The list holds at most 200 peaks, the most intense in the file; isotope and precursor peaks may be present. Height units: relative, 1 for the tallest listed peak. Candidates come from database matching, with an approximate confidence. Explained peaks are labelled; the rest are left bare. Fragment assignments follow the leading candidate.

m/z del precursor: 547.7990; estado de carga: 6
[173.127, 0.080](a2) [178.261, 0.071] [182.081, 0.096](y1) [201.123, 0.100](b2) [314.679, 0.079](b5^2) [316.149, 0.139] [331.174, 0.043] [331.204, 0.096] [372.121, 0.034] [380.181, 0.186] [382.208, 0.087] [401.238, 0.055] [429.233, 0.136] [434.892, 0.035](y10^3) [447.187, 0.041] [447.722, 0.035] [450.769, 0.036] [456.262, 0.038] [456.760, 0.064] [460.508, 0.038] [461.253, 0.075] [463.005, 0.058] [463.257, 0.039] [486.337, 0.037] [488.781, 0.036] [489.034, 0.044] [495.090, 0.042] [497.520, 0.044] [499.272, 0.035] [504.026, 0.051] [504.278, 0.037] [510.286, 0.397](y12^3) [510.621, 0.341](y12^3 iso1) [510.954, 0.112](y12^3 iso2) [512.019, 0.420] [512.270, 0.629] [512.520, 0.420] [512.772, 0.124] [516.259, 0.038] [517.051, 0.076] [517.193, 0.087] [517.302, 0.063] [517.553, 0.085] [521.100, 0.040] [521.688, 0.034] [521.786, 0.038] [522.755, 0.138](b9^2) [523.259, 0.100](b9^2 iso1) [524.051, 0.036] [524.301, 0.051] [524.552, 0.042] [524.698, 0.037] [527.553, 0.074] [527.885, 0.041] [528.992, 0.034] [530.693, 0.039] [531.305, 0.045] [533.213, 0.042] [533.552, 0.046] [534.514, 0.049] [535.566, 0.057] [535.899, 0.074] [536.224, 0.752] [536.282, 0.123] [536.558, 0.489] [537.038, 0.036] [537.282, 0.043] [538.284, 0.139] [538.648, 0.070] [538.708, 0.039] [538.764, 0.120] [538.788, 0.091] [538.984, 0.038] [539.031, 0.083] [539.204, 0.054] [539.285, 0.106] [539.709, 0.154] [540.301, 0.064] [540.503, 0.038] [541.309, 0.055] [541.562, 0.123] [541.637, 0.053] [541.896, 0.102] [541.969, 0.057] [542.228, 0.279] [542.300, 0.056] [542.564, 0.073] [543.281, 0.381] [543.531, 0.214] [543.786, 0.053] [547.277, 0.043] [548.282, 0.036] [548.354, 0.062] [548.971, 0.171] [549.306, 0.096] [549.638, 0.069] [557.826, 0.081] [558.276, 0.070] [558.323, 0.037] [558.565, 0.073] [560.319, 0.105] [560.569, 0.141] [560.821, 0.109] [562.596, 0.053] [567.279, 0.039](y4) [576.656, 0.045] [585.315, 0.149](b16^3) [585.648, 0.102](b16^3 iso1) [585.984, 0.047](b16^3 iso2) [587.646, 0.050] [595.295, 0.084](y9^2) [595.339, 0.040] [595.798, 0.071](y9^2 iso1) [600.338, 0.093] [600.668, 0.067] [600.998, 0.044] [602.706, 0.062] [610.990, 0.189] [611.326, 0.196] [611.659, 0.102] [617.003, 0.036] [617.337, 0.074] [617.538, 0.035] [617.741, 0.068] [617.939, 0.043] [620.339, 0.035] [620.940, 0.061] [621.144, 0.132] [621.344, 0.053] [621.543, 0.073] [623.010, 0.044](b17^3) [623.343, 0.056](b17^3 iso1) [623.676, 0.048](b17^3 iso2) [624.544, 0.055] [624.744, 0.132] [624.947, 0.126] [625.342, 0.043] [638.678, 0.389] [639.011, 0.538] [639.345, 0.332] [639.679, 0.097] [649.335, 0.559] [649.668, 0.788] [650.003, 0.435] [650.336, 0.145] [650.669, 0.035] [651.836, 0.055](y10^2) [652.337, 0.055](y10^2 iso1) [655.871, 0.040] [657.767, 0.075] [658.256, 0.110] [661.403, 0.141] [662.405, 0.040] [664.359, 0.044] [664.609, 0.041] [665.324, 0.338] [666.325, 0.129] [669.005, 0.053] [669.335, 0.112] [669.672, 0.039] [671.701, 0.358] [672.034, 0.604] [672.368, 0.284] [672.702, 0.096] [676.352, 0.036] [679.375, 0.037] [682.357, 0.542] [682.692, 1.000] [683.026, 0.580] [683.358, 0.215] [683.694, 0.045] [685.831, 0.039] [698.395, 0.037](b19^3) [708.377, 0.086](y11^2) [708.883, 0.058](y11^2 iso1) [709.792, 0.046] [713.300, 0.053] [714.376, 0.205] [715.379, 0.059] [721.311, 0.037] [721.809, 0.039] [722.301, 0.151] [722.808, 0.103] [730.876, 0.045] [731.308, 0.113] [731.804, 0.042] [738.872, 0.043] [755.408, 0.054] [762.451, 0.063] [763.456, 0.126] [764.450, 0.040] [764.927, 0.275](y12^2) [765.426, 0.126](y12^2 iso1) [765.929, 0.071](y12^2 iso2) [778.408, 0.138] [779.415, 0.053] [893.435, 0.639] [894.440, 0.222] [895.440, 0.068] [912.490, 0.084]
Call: SIRRDTEGEPLGRGTKIILHLKEDQKEY
Assignment confidence: very likely
Mods: none; Formula: C142H237N43O46; Theoretical neutral mass: 3280.7528 Da; Cleavages seen: 9 of 27; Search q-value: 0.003; Species: Chlamydomonas reinhardtii; Stretches of unproven order: S1-I2, R3-D5, T6-E9, P10-K16, H20-D24, Q25-E27

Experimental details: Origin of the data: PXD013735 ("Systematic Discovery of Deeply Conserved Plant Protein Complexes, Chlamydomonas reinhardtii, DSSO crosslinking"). Sample species: Chlamydomonas reinhardtii. Proteolysis: chymotrypsin. Fragmentation: CID; instrument: Orbitrap Fusion Lumos.